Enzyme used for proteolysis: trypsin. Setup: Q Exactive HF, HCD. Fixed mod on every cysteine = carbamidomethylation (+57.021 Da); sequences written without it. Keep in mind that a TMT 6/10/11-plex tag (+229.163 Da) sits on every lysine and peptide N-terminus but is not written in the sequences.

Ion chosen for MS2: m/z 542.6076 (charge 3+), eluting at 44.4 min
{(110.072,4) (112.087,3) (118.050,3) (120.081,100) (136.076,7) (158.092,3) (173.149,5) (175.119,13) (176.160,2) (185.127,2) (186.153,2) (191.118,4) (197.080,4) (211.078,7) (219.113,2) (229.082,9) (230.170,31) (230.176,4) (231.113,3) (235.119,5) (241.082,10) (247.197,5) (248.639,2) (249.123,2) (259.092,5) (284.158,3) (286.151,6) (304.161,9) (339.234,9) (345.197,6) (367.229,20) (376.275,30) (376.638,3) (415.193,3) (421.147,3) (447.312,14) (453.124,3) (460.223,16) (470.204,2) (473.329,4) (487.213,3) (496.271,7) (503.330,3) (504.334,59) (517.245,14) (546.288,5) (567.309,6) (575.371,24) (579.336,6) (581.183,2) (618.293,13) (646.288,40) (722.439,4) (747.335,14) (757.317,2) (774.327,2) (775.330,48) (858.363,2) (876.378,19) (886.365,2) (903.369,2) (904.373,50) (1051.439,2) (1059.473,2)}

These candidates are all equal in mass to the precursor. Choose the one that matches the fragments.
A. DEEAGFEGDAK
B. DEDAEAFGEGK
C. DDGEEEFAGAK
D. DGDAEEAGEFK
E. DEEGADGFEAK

Option: C; peptide: DDGEEEFAGAK. Number of matched b and y ions: 3 for A, 2 for B, 12 for C, 3 for D and 3 for E.

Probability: 99%
What each peak is: 120.081 imm(F); 191.118 int. FA-CO; 219.113 int. FA; 230.170 whole tag; 241.082 int. EE-H2O; 259.092 int. EE; 345.197 b1; 376.275 y1; 447.312 y2; 460.223 b2; 504.334 y3; 517.245 b3; 546.288 y8-H2O++; 575.371 y4; 618.293 a4; 646.288 b4; 722.439 y5; 747.335 a5; 757.317 b5-H2O; 775.330 b5; 876.378 a6; 886.365 b6-H2O; 904.373 b6; 1051.439 b7